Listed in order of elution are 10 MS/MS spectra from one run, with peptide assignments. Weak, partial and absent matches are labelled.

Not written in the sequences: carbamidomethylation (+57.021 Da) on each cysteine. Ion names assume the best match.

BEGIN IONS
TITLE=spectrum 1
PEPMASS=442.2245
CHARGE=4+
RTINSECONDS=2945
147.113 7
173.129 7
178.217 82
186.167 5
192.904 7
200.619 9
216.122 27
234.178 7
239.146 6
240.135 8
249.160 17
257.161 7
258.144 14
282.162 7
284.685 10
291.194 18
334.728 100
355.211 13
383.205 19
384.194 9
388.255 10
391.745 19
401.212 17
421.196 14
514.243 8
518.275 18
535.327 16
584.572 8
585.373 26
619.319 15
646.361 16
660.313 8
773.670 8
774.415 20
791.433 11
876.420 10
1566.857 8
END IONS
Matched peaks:
518.275  y4
249.160  a2
619.319  y5
355.211  y3
876.420  y7
147.113  y1
Sequence: LYK(+114.04)EELEQTYHAK (prob. 0.90)
Chemical formula: C79H120N20O26
Monoisotopic mass: 1764.8683 Da
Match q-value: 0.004
Organism: Homo sapiens

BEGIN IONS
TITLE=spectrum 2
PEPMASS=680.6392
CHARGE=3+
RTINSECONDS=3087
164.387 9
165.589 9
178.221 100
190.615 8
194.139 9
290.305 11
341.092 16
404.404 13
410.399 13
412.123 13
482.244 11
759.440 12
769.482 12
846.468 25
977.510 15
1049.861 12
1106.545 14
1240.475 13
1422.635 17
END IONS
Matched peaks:
846.468  y6
1422.635  y11
977.510  y7
1106.545  y8
759.440  y5
Sequence: ECSAGLDSNEMSLQEK(+114.04)K (prob. 0.80) / ECSAGLDSNEMSLQEKK(+114.04) (prob. 0.05)
The doubt is over which residue is modified.
Organism: Homo sapiens

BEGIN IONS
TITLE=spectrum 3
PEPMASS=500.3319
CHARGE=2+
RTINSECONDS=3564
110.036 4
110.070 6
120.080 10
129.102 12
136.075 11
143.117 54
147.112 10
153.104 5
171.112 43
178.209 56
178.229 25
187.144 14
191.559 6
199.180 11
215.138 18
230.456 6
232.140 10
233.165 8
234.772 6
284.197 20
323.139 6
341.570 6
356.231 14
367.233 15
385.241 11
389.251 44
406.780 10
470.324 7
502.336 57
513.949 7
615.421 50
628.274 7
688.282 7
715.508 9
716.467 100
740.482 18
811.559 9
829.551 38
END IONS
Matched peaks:
716.467  y5
502.336  y3
143.117  a2
615.421  y4
389.251  y2
171.112  b2
829.551  y6
284.197  b3
215.138  int LT
367.233  b4-H2O
356.231  int LK(+114.04)
187.144  int LT-CO
129.102  y1-H2O
385.241  b4
147.112  y1
153.104  b2-H2O
Sequence: GLLTILK(+114.04)K (prob. 0.95)
Chemical formula: C46H86N12O12
Monoisotopic mass: 998.6488 Da
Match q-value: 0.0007
Organism: Homo sapiens

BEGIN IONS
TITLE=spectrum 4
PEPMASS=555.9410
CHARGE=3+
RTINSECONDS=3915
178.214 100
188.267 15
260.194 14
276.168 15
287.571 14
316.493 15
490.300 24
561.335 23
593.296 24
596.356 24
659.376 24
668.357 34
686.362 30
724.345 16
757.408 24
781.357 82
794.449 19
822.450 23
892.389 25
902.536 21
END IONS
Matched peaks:
781.357  y7
668.357  b5-H2O
686.362  b5
892.389  y8-NH3
757.408  b6
593.296  y5
724.345  y6
260.194  y2
Sequence: K(+114.04)IWGSAQGMDSMLK (prob. 0.90)
Chemical formula: C71H116N20O22S2
Monoisotopic mass: 1664.8014 Da
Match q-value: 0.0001
Organism: Homo sapiens

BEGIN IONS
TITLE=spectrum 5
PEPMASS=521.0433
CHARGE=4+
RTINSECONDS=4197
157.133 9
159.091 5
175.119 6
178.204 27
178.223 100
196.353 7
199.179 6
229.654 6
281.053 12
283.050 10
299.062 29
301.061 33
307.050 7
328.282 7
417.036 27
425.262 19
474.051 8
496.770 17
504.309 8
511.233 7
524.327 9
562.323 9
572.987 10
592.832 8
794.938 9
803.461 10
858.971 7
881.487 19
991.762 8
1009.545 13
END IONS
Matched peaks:
425.262  y3
881.487  y7
1009.545  y8
803.461  y12^2
524.327  y4
157.133  a2
794.938  y12-NH3^2
858.971  y13-NH3^2
175.119  y1
Sequence: IAYQQK(+114.04)LLQEDLVHIR (prob. 0.90)
Chemical formula: C93H153N27O27
Monoisotopic mass: 2080.1429 Da
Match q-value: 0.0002
Organism: Homo sapiens

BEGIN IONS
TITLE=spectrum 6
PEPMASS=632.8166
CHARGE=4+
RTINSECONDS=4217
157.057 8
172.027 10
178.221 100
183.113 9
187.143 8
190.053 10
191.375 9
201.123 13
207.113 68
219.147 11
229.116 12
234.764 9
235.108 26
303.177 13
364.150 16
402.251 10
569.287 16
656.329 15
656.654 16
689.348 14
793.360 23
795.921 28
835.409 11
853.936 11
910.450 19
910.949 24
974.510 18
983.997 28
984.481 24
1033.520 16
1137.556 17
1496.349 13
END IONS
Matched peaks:
207.113  a2
795.921  y14^2
983.997  y17^2
235.108  b2
910.949  y16^2+i
910.450  y16^2
974.510  y9
1137.556  y10
1033.520  y18^2
364.150  b3
569.287  y10^2
656.329  y17^3
689.348  y18^3
303.177  y3
402.251  y4
Sequence: SFEVVFNDPEKVYGSGEK(+114.04)VAGR (prob. 0.90)
Chemical formula: C112H170N30O37
Monoisotopic mass: 2527.2343 Da
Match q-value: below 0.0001
Organism: Homo sapiens

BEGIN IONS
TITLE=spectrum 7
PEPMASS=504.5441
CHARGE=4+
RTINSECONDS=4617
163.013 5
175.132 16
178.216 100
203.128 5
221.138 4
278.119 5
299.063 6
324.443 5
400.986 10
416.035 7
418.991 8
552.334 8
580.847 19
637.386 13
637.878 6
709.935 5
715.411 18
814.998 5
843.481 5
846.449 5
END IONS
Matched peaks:
580.847  y9^2
715.411  y5
637.386  y10^2
552.334  y8^2
814.998  y13^2
Sequence: AVSELELLGFIKPTK(+114.04)QK (prob. 0.80) / AVSELELLGFIKPTKQK(+114.04) (prob. 0.10)
The doubt is over which residue is modified.
Organism: Homo sapiens

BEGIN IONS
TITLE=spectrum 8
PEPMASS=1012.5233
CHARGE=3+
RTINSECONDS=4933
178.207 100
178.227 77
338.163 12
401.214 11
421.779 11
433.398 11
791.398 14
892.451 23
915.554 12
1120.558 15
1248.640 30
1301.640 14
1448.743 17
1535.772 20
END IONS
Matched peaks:
1248.640  y10
892.451  y7
1535.772  y13
1448.743  y12
1120.558  y9
791.398  y6
401.214  y3
Sequence: KVEQDTETK(+114.04)ITISSLQDLTLYNPER (prob. 0.65) / K(+114.04)VEQDTETKITISSLQDLTLYNPER (prob. 0.25)
The doubt is over which residue is modified.
Organism: Homo sapiens

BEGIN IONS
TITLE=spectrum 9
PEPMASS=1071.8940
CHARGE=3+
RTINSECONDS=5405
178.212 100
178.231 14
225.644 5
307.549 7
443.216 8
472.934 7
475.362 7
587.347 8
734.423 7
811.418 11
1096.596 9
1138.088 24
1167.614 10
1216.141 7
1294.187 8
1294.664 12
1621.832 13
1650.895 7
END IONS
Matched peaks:
1138.088  y20^2
1621.832  y14
811.418  y14^2
1167.614  y11
1294.187  y24^2
443.216  b4
587.347  y5
734.423  y6
1216.141  y22^2
Sequence: AIEEIAGVGVPELINSPK(+114.04)DASSSTFPTLTR (prob. 0.90)
Chemical formula: C140H229N37O49
Monoisotopic mass: 3212.6565 Da
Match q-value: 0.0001
Organism: Homo sapiens

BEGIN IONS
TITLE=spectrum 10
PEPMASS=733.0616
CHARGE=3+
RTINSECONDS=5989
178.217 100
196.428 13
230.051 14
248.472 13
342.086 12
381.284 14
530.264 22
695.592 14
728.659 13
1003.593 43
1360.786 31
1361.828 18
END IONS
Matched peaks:
1003.593  y8
1360.786  y11
530.264  int PDIGF
Sequence: SGYPDIGFPLFPLSK(+114.04)GFIK (prob. 0.55) / SGYPDIGFPLFPLSKGFIK(+114.04) (prob. 0.05)
The doubt is over which residue is modified.

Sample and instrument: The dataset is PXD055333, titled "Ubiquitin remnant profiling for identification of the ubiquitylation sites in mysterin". Origin (species): Homo sapiens. Sample details: strain: HEK293T; material: cells; extract: K-ε-GG ubiquitin remnant peptide enrichment. Proteins were digested with trypsin. Mass spectrometer: Orbitrap Fusion Lumos. Fragmentation method: HCD.